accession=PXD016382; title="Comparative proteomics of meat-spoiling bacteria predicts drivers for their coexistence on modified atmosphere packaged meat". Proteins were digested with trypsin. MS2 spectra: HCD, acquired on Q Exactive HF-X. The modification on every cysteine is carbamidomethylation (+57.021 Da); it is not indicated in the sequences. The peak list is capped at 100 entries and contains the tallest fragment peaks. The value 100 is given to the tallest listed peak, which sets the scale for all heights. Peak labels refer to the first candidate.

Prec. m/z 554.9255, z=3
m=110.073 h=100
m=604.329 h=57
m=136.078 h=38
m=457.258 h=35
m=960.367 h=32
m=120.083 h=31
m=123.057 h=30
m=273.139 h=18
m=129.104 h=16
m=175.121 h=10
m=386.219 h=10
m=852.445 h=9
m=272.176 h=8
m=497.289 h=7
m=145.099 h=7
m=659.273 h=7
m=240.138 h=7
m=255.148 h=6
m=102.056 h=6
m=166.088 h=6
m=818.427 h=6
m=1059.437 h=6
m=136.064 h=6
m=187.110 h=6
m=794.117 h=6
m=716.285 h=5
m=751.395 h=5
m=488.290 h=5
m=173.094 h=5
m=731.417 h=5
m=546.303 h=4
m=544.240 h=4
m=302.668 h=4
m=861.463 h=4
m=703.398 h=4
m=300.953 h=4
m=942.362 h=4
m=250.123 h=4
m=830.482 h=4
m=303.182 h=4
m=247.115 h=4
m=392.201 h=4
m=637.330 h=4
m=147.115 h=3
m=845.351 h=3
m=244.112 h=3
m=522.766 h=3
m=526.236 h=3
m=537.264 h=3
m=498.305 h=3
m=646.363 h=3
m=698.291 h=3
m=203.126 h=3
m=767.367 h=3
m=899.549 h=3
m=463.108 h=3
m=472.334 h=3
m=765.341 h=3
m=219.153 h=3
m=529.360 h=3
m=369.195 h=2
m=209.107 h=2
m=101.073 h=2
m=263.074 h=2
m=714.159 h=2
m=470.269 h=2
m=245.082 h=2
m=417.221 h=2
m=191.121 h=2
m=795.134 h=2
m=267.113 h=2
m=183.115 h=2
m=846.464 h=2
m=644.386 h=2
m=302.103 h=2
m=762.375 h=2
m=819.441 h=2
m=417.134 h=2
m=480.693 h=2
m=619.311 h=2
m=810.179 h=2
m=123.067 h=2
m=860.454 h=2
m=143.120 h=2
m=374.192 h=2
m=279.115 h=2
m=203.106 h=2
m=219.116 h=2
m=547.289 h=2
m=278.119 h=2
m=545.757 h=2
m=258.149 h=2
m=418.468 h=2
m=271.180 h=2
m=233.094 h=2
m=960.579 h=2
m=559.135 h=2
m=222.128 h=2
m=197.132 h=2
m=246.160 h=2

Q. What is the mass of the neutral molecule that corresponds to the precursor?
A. Subtract 1.00728 from the m/z and multiply the result by 3: 1661.755 Da.

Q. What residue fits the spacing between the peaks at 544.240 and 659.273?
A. The gap comes to 115.033. The residue that fits is asparagine (N) with deamidation, residue mass 115.027.

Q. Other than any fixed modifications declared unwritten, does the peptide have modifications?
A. Yes; deamidation on N5.

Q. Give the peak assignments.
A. 175.121 [y1]; 272.176 [y2]; 386.219 [y3]; 457.258 [y4]; 604.329 [y5]; 302.668 [y5^2]; 703.398 [y6]; 818.427 [y7]; 767.367 [y13^2]; 544.240 [b4]; 659.273 [b5]; 960.367 [b8]; 480.693 [b8^2]; 1059.437 [b9]; 255.148 [y2-NH3]; 369.195 [y3-NH3]; 526.236 [b4-H2O]; 942.362 [b8-H2O]; 102.056 [a1]; 302.103 [int. EN[+0.9840]G]; 417.134 [int. N[+0.9840]GED]; 120.083 [imm. F]

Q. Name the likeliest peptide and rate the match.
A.
* EREEN[+0.9840]GEDVFANPR, probability 99%

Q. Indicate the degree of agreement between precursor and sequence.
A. From the calculated m/z, 554.9167, an error of +15.9 ppm follows.

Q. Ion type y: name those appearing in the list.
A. y1, y2, y3, y4, y5, y6, y7 and y13.

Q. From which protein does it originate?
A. DNA ligase (ligA, A0A7Z8D0D8, Carnobacterium divergens), residues 188 to 201; the same sequence is also encoded elsewhere (other genes: 1).